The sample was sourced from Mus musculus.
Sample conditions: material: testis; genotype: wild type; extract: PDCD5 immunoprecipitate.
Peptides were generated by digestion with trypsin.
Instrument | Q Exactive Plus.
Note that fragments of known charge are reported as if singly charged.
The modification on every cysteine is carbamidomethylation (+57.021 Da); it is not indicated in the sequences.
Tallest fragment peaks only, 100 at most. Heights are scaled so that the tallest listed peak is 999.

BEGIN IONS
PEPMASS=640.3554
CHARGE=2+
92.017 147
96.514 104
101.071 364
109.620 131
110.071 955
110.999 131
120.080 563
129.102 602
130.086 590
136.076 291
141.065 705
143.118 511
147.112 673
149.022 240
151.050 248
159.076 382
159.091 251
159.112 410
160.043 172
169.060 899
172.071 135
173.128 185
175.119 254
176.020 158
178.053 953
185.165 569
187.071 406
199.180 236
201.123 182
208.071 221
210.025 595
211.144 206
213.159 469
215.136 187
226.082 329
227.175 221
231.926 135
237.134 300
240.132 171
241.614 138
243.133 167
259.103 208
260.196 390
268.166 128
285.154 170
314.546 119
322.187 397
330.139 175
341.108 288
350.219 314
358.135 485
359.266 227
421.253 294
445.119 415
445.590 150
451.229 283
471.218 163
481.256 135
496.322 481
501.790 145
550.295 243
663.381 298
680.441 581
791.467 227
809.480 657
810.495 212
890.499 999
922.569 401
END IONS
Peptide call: [Acetyl]-GSGNLEAIHVIK 90%
Explained intensity: 45%; Bonds covered: 8 of 11; Neutral mass: 1278.696 Da; Order not fixed by the main ion series: G1-S2, G3-N4, A7-I8
Peak assignments: 147.11: y1; 260.20: y2; 359.27: y3; 496.32: y4; 680.44: y6; 809.48: y7; 922.57: y8; 187.07: b2; 358.14: b4; 471.22: b5; 129.10: y1-H2O; 130.09: y1-NH3; 169.06: b2-H2O; 226.08: b3-H2O; 341.11: b4-NH3; 159.08: a2; 330.14: a4; 259.10: SGN internal; 285.15: GNL internal; 322.19: AIH internal; 350.22: IHV internal; 421.25: AIHV internal; 451.23: EAIH internal; 110.07: immonium H